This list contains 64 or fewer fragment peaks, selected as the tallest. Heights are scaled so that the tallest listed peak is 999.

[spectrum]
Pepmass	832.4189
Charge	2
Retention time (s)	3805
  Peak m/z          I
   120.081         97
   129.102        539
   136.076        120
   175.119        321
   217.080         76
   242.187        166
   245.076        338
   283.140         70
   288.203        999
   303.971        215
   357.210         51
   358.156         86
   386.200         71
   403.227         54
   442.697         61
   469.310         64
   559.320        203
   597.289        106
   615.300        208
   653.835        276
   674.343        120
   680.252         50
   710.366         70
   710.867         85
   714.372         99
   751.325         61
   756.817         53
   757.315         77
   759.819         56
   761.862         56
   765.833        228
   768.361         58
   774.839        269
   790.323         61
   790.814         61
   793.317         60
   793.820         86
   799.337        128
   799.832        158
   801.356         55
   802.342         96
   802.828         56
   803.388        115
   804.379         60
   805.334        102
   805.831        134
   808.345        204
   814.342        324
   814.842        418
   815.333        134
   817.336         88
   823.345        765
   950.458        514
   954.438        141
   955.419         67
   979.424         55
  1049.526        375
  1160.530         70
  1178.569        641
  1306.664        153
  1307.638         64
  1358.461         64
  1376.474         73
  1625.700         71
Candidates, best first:
* DELKEVFEDAAEIR	high
Chemical formula: C72H114N18O27
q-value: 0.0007
Protein: Nucleolin (NCL, P19338)
Observed mass: 1662.823 Da
Cleavage: one end was not made by the enzyme
Annotated peaks: 120.081 Imm-F; 175.119 y(1); 217.080 a(2); 242.187 LK internal; 245.076 b(2); 288.203 y(2); 357.210 KEV internal; 559.320 y(5); 597.289 b(5)-H2O; 615.300 b(5); 653.835 y(11)(2+); 674.343 y(6); 714.372 b(6); 803.388 y(7); 950.458 y(8); 1049.526 y(9); 1178.569 y(10); 1306.664 y(11)

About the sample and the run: The biological source of the sample is Homo sapiens. The protease used was trypsin. Instrument used: Q Exactive HF. Fragmentation used: HCD.